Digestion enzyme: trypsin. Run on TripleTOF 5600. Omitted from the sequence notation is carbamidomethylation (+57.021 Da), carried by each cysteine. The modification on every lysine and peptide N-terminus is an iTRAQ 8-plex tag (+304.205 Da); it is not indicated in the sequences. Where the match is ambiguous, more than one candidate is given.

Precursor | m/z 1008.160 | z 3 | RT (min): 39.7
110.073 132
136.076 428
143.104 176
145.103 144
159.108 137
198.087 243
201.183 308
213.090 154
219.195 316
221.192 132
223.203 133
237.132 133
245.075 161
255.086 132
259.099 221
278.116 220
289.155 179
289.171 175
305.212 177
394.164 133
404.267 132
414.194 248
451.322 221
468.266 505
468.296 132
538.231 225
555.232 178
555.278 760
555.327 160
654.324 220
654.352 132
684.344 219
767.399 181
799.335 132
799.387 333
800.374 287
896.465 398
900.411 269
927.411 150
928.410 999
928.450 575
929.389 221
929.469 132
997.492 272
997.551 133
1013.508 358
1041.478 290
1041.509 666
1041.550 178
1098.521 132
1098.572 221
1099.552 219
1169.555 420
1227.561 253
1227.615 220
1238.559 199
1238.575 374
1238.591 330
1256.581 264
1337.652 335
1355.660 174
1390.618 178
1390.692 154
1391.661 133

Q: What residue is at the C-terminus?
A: The residue is arginine (R).

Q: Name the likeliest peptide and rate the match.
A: YSEDEIQSVYNYETTELVHENR
Confidence: secure

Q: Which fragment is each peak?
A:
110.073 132 H immonium
136.076 428 Y immonium
143.104 176 ?
145.103 144 ?
159.108 137 ?
198.087 243 ?
201.183 308 ?
213.090 154 ?
219.195 316 ?
221.192 132 ?
223.203 133 ?
237.132 133 ?
245.075 161 ?
255.086 132 ?
259.099 221 ?
278.116 220 ?
289.155 179 ?
289.171 175 ?
305.212 177 whole tag
394.164 133 ?
404.267 132 ?
414.194 248 ?
451.322 221 ?
468.266 505 ?
468.296 132 ?
538.231 225 y4-NH3
555.232 178 ?
555.278 760 ?
555.327 160 ?
654.324 220 y5
654.352 132 ?
684.344 219 b3
767.399 181 ?
799.335 132 ?
799.387 333 b4
800.374 287 ?
896.465 398 y7
900.411 269 ?
927.411 150 ?
928.410 999 b5
928.450 575 ?
929.389 221 ?
929.469 132 ?
997.492 272 y8
997.551 133 ?
1013.508 358 a6
1041.478 290 ?
1041.509 666 b6
1041.550 178 ?
1098.521 132 ?
1098.572 221 y9
1099.552 219 ?
1169.555 420 b7
1227.561 253 ?
1227.615 220 y10
1238.559 199 ?
1238.575 374 ?
1238.591 330 b8-H2O
1256.581 264 b8
1337.652 335 b9-H2O
1355.660 174 b9
1390.618 178 ?
1390.692 154 ?
1391.661 133 ?